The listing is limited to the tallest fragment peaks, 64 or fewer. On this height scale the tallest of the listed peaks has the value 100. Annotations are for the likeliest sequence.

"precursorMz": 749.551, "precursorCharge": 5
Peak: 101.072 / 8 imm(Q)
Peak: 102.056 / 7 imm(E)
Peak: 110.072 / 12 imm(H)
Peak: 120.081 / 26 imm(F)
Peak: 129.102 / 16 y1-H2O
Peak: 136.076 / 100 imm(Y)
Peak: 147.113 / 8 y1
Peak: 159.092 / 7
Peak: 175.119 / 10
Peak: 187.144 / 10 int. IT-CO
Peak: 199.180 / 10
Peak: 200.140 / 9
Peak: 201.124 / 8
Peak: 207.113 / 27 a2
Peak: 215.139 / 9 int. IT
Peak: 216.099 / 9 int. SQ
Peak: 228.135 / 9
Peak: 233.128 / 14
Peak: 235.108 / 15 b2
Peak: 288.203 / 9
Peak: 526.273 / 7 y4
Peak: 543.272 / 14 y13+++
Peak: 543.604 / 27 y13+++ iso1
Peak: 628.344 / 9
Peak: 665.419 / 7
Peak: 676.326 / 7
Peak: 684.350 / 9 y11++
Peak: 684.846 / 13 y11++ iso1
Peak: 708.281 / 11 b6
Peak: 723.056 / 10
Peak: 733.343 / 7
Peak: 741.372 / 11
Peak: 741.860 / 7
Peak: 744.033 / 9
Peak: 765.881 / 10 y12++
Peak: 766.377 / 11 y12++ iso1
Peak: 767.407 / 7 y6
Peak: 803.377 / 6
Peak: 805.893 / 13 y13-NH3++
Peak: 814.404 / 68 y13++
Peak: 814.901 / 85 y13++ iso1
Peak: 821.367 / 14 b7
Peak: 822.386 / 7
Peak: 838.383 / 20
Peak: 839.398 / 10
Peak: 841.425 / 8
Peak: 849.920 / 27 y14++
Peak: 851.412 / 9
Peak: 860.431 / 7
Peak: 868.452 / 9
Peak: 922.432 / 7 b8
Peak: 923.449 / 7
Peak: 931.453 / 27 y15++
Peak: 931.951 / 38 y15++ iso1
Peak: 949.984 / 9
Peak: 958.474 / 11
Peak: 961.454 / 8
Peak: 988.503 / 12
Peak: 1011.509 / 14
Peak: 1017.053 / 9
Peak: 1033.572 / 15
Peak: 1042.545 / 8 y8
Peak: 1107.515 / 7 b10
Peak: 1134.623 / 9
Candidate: AYSQEEITQGLEM(ox)GDTLYAPYSTHFQLQNHQK (fairly confident, 90%)
Formula: C164H243N43O56S
Theoretical neutral mass: 3742.7210 Da
Explained intensity: 68%
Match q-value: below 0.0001
From protein: Retinoic acid-induced protein 3 (Gprc5a, Q8BHL4)
Position in protein: 301-332
Protein's organism: Mus musculus
Residues whose order the peaks leave open: A1-Y2, S3-E6, Q9-G10, L11-L17, S22-H24, F25-Q26, L27-Q28, N29-Q31

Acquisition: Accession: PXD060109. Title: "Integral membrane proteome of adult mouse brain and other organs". Source species: Mus musculus. Enzyme: trypsin.